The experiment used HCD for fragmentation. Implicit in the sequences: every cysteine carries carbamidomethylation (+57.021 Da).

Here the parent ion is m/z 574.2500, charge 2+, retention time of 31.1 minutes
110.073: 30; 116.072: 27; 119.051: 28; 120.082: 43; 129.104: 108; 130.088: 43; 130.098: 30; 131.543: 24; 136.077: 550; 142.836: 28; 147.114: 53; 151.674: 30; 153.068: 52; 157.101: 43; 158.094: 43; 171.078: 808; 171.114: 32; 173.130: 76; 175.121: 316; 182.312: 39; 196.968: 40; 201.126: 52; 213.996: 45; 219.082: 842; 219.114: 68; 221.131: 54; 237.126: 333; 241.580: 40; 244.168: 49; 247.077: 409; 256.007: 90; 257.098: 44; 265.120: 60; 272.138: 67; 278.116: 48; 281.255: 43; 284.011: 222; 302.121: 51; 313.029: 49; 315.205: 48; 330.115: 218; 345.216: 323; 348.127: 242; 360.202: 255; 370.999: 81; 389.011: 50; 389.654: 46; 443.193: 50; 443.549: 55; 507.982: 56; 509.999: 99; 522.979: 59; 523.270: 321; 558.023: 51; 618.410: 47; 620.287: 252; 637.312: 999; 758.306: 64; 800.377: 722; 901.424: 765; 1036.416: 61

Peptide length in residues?
9 residues long.

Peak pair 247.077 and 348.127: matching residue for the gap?
Spacing 101.050 -> threonine (T), residue mass 101.048.

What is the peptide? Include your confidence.
  DMTYNYANR | 99%

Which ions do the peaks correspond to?
y5 at 637.312; a2 at 219.082; y7 at 901.424; y6 at 800.377; imm. Y at 136.077; b2 at 247.077; internal-TY-CO at 237.126; y4 at 523.270; y1 at 175.121; y3 at 360.202; y5-NH3 at 620.287; b3 at 348.127; b3-H2O at 330.115; y2-NH3 at 272.138; internal-TY at 265.120; internal-YN at 278.116; y1-NH3 at 158.094

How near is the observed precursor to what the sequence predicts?
The theoretical value, m/z 574.2455, yields a relative error of +7.9 ppm.